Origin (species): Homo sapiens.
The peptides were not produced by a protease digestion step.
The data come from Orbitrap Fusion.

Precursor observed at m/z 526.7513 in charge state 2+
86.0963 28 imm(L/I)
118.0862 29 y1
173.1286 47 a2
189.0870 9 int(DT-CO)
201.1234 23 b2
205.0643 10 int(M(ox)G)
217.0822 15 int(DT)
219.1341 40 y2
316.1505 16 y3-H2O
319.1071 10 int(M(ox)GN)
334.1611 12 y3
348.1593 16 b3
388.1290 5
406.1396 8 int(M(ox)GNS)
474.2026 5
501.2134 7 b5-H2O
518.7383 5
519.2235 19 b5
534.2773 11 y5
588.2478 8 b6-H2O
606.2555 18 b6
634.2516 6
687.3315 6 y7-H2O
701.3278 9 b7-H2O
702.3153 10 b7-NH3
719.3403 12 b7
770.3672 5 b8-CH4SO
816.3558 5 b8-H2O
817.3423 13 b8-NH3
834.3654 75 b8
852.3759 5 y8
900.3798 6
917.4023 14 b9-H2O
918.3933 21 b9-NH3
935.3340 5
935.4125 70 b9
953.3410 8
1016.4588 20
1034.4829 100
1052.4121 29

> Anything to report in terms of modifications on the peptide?
Yes, specifically oxidation on M3.

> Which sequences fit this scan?
SIM(ox)GNSIDTV
Confidence in the match: 99%

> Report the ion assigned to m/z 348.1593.
At m/z 348.1593 the ion is b3, which denotes the first 3 residues (SIM), charge 1+.

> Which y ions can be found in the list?
y1, y2, y3, y5 and y8.

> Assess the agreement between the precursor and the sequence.
With a calculated m/z of 526.7501, the error comes to +2.3 ppm.

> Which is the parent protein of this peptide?
Centrosomal protein of 97 kDa (CEP97, Q8IW35), residues 731 to 740.